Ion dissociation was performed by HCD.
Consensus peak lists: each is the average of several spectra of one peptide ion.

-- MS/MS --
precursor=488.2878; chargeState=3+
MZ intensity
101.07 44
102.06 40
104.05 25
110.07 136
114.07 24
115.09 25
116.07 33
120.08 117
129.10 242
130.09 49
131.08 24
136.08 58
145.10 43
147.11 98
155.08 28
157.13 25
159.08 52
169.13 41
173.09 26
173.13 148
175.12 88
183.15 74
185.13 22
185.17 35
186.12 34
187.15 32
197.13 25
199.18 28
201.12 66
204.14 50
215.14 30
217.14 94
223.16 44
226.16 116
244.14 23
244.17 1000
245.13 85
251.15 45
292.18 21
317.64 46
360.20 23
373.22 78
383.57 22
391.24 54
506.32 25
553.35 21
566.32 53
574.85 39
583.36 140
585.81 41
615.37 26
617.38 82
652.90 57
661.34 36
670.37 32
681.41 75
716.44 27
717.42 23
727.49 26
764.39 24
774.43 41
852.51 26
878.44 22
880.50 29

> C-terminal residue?
Arginine (R)

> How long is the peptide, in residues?
14 residues in total.

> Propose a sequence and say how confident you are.
TGAQVRGPIPLPTR - 0.99

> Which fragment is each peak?
| m/z | ion |
|---|---|
| 175.12 | y1+ |
| 373.22 | y3+ |
| 583.36 | y5+ |
| 292.18 | y5++ |
| 553.35 | y10++ |
| 617.38 | y11++ |
| 652.90 | y12++ |
| 681.41 | y13++ |
| 159.08 | b2+ |
| 670.37 | b7+ |
| 880.50 | b9+ |
| 131.08 | a2+ |
| 852.51 | a9+ |
| 101.07 | imm. Q |